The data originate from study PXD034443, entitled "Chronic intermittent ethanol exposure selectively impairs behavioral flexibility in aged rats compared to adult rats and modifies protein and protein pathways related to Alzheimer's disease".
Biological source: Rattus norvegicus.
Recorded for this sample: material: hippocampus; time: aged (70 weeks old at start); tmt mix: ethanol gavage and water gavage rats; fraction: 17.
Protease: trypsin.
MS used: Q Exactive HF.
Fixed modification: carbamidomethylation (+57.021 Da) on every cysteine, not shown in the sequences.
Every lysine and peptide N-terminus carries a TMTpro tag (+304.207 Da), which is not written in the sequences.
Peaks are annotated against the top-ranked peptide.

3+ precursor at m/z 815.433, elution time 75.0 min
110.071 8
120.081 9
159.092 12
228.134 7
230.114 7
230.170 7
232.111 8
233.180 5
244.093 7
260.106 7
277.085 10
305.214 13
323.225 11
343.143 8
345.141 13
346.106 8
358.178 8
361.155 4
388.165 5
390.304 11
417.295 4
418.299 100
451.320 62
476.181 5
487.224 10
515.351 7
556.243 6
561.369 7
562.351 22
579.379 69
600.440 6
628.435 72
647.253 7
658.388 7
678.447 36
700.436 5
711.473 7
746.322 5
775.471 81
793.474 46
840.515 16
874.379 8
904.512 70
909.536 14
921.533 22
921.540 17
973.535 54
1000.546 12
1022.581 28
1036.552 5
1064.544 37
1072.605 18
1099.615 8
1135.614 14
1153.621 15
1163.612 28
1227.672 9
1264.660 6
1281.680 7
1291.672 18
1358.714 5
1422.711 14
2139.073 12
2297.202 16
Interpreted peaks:
  451.320 y1 +K
  579.379 y2 +Q
  678.447 y3 +V
  793.474 y4 +D
  921.533 y5 +Q
  1022.581 y6 +T
  1153.621 y7 +M
  1281.680 y8 +Q
  418.299 b1 +L
  515.351 b2 +P
  628.435 b3 +L
  775.471 b4 +M[+15.9949]
  904.512 b5 +E
  1064.544 b6 +C
  1163.612 b7 +V
  1291.672 b8 +Q
  1422.711 b9 +M
  561.369 y2-18
  562.351 y2-17
  1135.614 y7-18
  1264.660 y8-17
  711.473 b4-64
  840.515 b5-64
  1000.546 b6-64
  1099.615 b7-64
  1227.672 b8-64
  1358.714 b9-64
  390.304 a1
  600.440 a3
  1036.552 a6
  228.134 internal-VQ
  230.114 internal-TQ
  232.111 internal-CV-28
  244.093 internal-QD
  260.106 internal-CV
  277.085 internal-M[+15.9949]E
  343.143 internal-QMT-18
  345.141 internal-TQD
  358.178 internal-PLM[+15.9949]
  361.155 internal-QMT
  388.165 internal-CVQ
  476.181 internal-MTQD
  487.224 internal-PLM[+15.9949]E
  647.253 internal-PLM[+15.9949]EC
  746.322 internal-PLM[+15.9949]ECV
  305.214 cleaved tag
Putative peptide: LPLM[+15.9949]ECVQMTQDVQK, probability 0.99
PTMs: oxidation on M4; Share of listed intensity explained: 81%; Cleavages seen: 14 of 14; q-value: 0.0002; Species: Rattus norvegicus; Neutral mass: 2443.277 Da; Stretches of unproven order: none